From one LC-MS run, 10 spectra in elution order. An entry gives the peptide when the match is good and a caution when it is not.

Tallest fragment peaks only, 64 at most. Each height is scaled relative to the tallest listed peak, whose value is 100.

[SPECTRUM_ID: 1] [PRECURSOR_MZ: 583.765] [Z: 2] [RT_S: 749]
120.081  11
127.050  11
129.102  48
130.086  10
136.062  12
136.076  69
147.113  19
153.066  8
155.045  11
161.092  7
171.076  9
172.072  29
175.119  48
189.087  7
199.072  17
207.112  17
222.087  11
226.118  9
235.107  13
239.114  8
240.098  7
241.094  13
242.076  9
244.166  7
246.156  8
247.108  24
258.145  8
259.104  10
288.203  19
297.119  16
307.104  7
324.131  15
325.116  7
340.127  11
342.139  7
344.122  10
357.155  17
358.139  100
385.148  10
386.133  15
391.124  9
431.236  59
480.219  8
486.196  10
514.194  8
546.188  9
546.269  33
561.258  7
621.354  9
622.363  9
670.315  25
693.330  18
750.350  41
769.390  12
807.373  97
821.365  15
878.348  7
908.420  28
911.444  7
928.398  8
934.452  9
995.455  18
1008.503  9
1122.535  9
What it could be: {"GNSTGGFDGQAR": "99%"}
PTMs: none
Protein match: RNA-binding protein 14 (RBM14, Q96PK6)
Specificity: one end was not made by the enzyme
Identified fragments: 120.081 Imm-F, 155.045 b2-NH3, 172.072 b2, 175.119 y1, 241.094 b3-H2O, 242.076 b3-NH3, 246.156 y2, 259.104 b3, 342.139 b4-H2O, 431.236 y4, 546.269 y5, 693.330 y6, 750.350 y7, 807.373 y8, 908.420 y9, 995.455 y10

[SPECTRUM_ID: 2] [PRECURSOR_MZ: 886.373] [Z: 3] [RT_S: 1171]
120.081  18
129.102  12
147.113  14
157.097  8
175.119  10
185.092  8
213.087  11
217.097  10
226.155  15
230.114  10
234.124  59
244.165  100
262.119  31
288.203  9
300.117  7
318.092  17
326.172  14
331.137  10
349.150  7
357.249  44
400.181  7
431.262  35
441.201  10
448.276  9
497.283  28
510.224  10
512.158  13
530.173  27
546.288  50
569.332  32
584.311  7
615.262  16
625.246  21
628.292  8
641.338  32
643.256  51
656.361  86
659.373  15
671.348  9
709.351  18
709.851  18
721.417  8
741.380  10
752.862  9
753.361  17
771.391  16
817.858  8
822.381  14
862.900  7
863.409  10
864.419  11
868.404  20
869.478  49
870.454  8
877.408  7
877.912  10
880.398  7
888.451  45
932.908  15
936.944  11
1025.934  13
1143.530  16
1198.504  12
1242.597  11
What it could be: {"NFSEEGETEEDDQDSSHSSVTTVK": "90%"}
PTMs: none
Protein match: Torsin-1A-interacting protein 1 (TOR1AIP1, Q5JTV8)
Specificity: one end was not made by the enzyme
Identified fragments: 120.081 Imm-F, 129.102 y1-H2O, 147.113 y1, 234.124 a2, 262.119 b2, 331.137 b3-H2O, 349.150 b3, 448.276 y4, 721.417 y7, 817.858 y15^2+, 932.908 y17^2+, 1025.934 y19^2+, 1198.504 y22^2+

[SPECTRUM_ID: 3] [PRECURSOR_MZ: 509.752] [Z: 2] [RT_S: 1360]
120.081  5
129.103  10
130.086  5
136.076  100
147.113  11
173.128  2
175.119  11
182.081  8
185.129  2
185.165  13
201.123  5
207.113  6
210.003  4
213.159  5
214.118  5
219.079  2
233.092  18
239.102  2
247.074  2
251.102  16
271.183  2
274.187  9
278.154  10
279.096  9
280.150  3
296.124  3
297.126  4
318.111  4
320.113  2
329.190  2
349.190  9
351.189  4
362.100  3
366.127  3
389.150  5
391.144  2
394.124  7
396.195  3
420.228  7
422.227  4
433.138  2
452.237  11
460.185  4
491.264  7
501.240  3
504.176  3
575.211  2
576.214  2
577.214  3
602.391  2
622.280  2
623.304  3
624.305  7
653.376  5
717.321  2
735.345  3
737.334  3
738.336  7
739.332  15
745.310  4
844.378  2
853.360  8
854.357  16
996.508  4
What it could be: {"DIDIHEVR and a sodium ion in place of a proton (+21.982 Da), position not fixed by the fragments": "90%"}
Protein match: Heterogeneous nuclear ribonucleoprotein U (HNRNPU, Q00839)
Identified fragments: 175.119 y1, 233.092 b2-H2O, 251.102 b2, 274.187 y2, 366.127 b3, 501.240 prec-NH3^2+, 653.376 y5, 717.321 a6, 745.310 b6, 844.378 b7

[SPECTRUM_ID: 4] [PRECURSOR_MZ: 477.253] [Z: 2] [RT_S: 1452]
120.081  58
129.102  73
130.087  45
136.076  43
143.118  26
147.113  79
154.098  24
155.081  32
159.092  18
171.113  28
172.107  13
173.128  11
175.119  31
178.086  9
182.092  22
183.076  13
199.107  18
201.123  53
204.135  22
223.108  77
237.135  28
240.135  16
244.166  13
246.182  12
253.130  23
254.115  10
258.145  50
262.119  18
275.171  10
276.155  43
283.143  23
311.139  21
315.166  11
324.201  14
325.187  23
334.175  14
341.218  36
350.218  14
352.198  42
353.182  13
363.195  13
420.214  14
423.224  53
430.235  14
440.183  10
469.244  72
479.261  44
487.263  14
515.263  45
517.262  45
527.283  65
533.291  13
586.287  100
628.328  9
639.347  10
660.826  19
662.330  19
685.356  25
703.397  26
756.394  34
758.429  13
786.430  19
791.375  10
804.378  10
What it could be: {"DLPTPPGEK": "99%"}
PTMs: none
Protein match: Valine--tRNA ligase (VARS1, P26640)
Specificity: one end was not made by the enzyme
Identified fragments: 129.102 y1-H2O, 130.087 y1-NH3, 147.113 y1, 201.123 a2, 258.145 y2-H2O, 276.155 y2, 315.166 y3-H2O, 353.182 int TPPG, 363.195 y7^2+, 527.283 y5, 628.328 y6

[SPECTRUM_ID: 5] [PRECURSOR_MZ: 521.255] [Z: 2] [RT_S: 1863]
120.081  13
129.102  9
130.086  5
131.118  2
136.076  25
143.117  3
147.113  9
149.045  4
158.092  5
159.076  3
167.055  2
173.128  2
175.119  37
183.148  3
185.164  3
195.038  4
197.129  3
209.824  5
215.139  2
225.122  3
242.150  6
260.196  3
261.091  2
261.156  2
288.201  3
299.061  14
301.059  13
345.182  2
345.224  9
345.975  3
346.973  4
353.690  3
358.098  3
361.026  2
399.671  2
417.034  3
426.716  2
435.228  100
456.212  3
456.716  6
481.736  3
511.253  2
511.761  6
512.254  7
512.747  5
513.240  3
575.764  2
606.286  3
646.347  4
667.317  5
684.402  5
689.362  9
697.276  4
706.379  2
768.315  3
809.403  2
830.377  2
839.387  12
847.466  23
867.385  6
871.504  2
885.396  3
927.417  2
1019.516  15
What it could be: {"GDYPLEAVR with a sodium ion in place of a proton (+21.982 Da); the site is not settled": "90%"}
Protein match: Pyruvate kinase PKM (PKM, P14618)
Identified fragments: 136.076 Imm-Y, 158.092 y1-NH3, 175.119 y1, 195.038 b2, 345.224 y3, 358.098 b3, 684.402 y6, 697.276 b6, 768.315 b7, 839.387 a8, 847.466 y7, 867.385 b8

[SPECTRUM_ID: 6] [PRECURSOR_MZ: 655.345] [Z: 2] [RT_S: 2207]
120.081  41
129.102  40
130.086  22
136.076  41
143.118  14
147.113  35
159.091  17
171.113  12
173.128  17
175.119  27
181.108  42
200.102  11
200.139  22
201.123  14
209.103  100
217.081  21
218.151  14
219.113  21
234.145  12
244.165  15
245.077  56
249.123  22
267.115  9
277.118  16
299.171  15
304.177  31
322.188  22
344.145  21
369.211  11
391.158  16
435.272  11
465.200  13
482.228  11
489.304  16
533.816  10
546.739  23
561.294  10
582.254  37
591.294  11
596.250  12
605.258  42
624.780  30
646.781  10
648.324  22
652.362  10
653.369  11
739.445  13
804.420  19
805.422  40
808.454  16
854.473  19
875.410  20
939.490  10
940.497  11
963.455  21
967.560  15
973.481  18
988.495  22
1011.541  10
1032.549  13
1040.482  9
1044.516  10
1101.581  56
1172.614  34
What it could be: {"HALIIYDDLSK, carrying a sodium ion in place of a proton (+21.982 Da) at an undetermined site": "90%"}
Protein match: ATP synthase F(1) complex subunit alpha, mitochondrial (ATP5F1A, P25705)
Identified fragments: 129.102 y1-H2O, 130.086 y1-NH3, 136.076 Imm-Y, 147.113 y1, 181.108 a2, 209.103 b2, 234.145 y2, 304.177 b3-H2O, 322.188 b3, 435.272 b4, 482.228 b8^2+, 875.410 y7, 963.455 b8, 988.495 y8, 1101.581 y9, 1172.614 y10

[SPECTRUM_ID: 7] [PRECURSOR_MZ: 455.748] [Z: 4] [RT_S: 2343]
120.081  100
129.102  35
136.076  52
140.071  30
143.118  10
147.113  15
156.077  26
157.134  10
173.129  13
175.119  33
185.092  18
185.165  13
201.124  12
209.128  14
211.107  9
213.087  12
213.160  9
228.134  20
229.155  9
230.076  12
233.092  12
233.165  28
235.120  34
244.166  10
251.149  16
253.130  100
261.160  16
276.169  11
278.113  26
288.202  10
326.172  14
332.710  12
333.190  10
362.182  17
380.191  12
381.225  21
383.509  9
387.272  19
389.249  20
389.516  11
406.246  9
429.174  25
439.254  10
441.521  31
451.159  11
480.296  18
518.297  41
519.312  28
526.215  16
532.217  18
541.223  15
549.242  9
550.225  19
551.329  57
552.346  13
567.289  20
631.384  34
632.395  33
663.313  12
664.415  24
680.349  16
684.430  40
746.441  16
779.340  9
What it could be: {"ETVQHSDVLFLAVKPH": "90%"}
PTMs: none
Protein match: Pyrroline-5-carboxylate reductase 1, mitochondrial (PYCR1, P32322)
Specificity: one end was not made by the enzyme
Identified fragments: 120.081 Imm-F, 156.077 y1, 213.087 b2-H2O, 235.120 y2-H2O, 253.130 y2, 276.169 y5^2+, 332.710 y6^2+, 381.225 y3, 406.246 y7^2+, 480.296 y4, 551.329 y5, 664.415 y6, 779.340 b7-H2O

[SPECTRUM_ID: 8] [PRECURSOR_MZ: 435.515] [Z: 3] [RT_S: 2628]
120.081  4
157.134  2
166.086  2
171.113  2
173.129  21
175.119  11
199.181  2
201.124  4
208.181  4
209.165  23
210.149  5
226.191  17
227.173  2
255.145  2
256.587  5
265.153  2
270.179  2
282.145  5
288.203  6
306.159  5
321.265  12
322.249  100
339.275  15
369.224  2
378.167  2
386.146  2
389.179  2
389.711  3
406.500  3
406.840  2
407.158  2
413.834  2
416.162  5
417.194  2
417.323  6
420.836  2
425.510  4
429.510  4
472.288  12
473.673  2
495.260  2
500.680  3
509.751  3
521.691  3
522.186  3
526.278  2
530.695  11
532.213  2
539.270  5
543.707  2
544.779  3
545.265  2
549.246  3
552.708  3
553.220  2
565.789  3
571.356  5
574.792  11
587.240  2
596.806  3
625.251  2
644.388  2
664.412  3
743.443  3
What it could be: {"SLGTDLMNEMR + a calcium ion in place of two protons (+37.947 Da) (site open)": "70%"}
Identified fragments: 173.129 a2, 175.119 y1, 201.124 b2, 306.159 y2, 417.194 y3-H2O, 429.510 prec-H2O^3+, 473.673 y7^2+, 532.213 y4-NH3, 543.707 y9-H2O^2+, 549.246 y4, 552.708 y9^2+, 625.251 b6

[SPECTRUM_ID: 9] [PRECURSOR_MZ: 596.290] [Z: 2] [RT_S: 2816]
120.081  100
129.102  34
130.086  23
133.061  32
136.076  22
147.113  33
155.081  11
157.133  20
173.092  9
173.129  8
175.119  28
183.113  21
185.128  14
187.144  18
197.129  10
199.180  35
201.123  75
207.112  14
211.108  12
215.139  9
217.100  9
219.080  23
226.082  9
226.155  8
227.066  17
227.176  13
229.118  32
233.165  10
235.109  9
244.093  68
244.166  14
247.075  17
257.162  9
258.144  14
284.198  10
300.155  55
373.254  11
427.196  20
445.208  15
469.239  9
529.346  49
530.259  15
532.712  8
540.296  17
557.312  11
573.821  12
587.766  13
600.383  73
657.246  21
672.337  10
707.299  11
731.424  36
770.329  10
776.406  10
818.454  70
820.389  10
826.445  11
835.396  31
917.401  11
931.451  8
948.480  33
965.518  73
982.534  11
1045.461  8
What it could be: {"DQIYDIFQK, carrying a sodium ion in place of a proton (+21.982 Da) at an undetermined site": "90%"}
Protein match: Eukaryotic initiation factor 4A-I (EIF4A1, P60842)
Identified fragments: 120.081 Imm-F, 129.102 y1-H2O, 130.086 y1-NH3, 136.076 Imm-Y, 147.113 y1, 226.082 b2-H2O, 227.066 b2-NH3, 244.093 b2, 257.162 y2-H2O, 258.144 y2-NH3, 530.259 y8-NH3^2+, 657.246 b5, 672.337 y5, 770.329 b6, 835.396 y6, 917.401 b7, 931.451 y7-NH3, 948.480 y7, 1045.461 b8

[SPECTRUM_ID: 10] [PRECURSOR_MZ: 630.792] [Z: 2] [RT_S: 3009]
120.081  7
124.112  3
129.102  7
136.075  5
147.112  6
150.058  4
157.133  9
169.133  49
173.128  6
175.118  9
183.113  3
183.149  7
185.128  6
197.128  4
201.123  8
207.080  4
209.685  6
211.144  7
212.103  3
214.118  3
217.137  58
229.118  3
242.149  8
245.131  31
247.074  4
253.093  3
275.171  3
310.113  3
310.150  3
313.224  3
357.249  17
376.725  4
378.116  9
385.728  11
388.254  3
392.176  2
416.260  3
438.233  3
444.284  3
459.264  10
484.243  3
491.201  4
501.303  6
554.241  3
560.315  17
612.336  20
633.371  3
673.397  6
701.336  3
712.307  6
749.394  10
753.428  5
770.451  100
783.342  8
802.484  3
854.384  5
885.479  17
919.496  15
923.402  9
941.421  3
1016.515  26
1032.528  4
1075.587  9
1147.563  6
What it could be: {"DHGMLSAAASLGM": "90%"}
PTMs: none
Protein match: 26S proteasome non-ATPase regulatory subunit 2 (PSMD2, Q13200)
Specificity: one end was not made by the enzyme
Identified fragments: 150.058 y1, 207.080 y2, 253.093 b2, 310.113 b3, 392.176 b8^2+, 554.241 b5, 712.307 b7, 783.342 b8, 854.384 b9, 923.402 b10-H2O, 941.421 b10

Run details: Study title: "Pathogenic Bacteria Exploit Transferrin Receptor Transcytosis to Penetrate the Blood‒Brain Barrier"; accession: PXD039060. Origin (species): Homo sapiens. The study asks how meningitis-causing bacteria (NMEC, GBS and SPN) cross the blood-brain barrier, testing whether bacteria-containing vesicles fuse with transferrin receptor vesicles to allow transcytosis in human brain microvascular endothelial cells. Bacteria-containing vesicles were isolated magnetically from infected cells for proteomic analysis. Recorded for this sample: strain: HBMEC (human brain microvascular endothelial cells). Proteolysis: trypsin. MS2 spectra: HCD, acquired on Q Exactive HF.